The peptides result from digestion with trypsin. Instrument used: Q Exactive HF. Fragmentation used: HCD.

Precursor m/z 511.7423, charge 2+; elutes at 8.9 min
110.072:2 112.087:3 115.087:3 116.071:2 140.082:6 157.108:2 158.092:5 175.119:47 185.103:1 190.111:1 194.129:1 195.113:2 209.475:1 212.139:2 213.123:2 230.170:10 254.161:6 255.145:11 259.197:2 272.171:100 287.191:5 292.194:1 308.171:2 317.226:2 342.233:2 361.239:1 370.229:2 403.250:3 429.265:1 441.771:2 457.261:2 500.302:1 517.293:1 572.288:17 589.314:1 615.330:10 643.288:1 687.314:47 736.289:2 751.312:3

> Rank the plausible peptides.
(tmt)-GM(ox)SDDPR [fairly confident]

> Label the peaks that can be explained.
112.087: imm R-17
157.108: y1-18
158.092: y1-17
175.119: y1
230.170: whole tag
254.161: y2-18
255.145: y2-17
259.197: a1
272.171: y2
287.191: b1
370.229: b2-64
457.261: b3-64
572.288: b4-64
687.314: b5-64
736.289: y6
751.312: b5

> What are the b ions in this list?
b1 and b5.

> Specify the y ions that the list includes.
y1, y2 and y6.